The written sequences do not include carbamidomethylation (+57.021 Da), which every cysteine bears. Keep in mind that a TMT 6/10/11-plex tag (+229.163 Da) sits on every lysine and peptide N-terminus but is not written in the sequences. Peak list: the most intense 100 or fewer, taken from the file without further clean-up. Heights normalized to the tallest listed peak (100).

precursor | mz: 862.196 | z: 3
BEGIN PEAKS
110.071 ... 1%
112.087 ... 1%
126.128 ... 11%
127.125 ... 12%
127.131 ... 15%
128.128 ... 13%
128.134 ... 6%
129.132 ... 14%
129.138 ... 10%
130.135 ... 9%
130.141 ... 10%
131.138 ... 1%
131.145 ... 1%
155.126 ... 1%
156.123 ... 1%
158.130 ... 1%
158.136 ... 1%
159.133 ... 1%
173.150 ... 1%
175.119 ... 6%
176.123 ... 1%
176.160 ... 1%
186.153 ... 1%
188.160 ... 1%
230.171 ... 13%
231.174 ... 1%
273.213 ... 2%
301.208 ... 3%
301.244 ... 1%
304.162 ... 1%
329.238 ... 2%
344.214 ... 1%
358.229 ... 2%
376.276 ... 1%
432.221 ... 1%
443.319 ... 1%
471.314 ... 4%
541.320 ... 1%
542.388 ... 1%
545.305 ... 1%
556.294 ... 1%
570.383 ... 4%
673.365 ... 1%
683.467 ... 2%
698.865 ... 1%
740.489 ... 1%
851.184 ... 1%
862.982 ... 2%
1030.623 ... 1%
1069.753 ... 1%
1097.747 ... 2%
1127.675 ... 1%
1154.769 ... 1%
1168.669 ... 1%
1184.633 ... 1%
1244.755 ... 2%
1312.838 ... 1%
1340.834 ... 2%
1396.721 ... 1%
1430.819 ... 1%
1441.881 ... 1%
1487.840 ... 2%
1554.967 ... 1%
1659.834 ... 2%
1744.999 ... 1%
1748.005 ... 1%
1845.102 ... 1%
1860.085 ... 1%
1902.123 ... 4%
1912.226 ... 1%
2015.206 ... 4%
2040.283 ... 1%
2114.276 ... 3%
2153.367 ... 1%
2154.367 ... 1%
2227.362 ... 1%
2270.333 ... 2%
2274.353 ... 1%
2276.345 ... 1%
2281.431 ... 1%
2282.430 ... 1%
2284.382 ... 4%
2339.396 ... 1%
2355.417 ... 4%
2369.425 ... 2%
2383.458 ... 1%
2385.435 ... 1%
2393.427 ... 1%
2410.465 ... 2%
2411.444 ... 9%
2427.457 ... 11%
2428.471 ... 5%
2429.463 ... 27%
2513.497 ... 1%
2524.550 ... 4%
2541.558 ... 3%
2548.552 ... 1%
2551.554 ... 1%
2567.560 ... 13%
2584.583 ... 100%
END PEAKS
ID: AGLVIGKGGETIKQLQER (very strong)
Modifications: only the fixed ones | Formula: C106[13C]12H205N28[15N]3O32 | Calculated monoisotopic mass: 2583.5681 Da | Share of listed intensity explained: 72% | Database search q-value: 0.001 | Stretches of unproven order: G9-E10
Labelled peaks: 112.087 is R-NH3 immonium, 126.128 is reporter ion, 127.125 is reporter ion, 127.131 is reporter ion, 128.128 is reporter ion, 128.134 is reporter ion, 129.132 is reporter ion, 129.138 is reporter ion, 130.135 is reporter ion, 130.141 is reporter ion, 131.138 is reporter ion, 131.145 is reporter ion, 175.119 is y1, 176.123 is y1 M+1, 230.171 is intact tag, 231.174 is intact tag M+1, 273.213 is a1, 301.208 is b1, 304.162 is y2, 358.229 is b2, 432.221 is y3, 443.319 is a3, 471.314 is b3, 542.388 is a4, 545.305 is y4, 570.383 is b4, 673.365 is y5, 683.467 is b5, 740.489 is b6, 1030.623 is y6, 1069.753 is a7, 1097.747 is b7, 1154.769 is b8, 1244.755 is y8, 1312.838 is a10, 1340.834 is b10, 1430.819 is y10, 1441.881 is b11, 1487.840 is y11, 1554.967 is b12, 1845.102 is y12, 1902.123 is y13, 1912.226 is b13, 2015.206 is y14, 2040.283 is b14, 2114.276 is y15, 2153.367 is b15, 2154.367 is b15 M+1, 2227.362 is y16, 2281.431 is b16, 2282.430 is b16 M+1, 2284.382 is y17, 2393.427 is b17-NH3, 2410.465 is b17, 2584.583 is prec

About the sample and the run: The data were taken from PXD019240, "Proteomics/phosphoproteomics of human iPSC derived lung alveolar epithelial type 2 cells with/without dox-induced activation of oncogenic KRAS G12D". Species: Homo sapiens. Experimental condition: strain: iPSC line with NKX2-1 GFP and SFTPC tdTomato reporters; material: iPSC-derived alveolar epithelial type 2 cells; genotype: doxycycline-inducible KRAS G12D in AAVS1; extract: whole proteome; tmt mix: doxycycline vs vehicle. The protease here was trypsin. Acquisition was done on Q Exactive HF-X. Fragment peaks have been charge-reduced to 1+ wherever their charge could be determined.